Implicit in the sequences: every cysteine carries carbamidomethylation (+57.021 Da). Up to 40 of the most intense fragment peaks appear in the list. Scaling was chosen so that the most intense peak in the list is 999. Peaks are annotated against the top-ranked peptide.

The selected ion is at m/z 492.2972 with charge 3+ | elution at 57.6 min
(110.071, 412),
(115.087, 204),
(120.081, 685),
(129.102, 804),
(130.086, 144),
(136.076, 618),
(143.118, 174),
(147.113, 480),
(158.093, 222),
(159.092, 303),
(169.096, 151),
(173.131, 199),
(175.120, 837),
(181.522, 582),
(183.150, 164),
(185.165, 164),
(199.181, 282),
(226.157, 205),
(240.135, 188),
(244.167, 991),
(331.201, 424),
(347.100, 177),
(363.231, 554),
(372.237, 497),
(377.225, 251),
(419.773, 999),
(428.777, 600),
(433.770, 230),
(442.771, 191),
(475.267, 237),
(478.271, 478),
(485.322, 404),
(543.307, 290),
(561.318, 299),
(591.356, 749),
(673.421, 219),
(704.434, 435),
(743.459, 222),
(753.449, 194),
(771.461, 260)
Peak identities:
147.113	y1
244.167	y2
331.201	y3
478.271	y4
591.356	y5
704.434	y6
673.421	y11++
561.318	b4
771.461	b6
442.771	b7++
129.102	y1-H2O
130.086	y1-NH3
226.157	y2-H2O
543.307	b4-H2O
753.449	b6-H2O
377.225	b6-H2O++
433.770	b7-H2O++
743.459	a6
120.081	immonium F
Putative peptide: EFRKPLIIFSPK 99%
Modified residues: none
Mass error: -0.7 ppm
Matched intensity: 49%
Cleavages seen: 8 of 11
From protein: 2-oxoglutarate dehydrogenase, mitochondrial (TGME49_244200, S8F732)
Position in protein: 921-932
Taxon: Toxoplasma gondii
Measured neutral mass: 1473.870 Da

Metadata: Material from Toxoplasma gondii ME49 was analysed. Conditions of this sample: strain: ME49; extract: in-gel tryptic digest. Digested with trypsin. MS/MS acquired on Orbitrap Eclipse.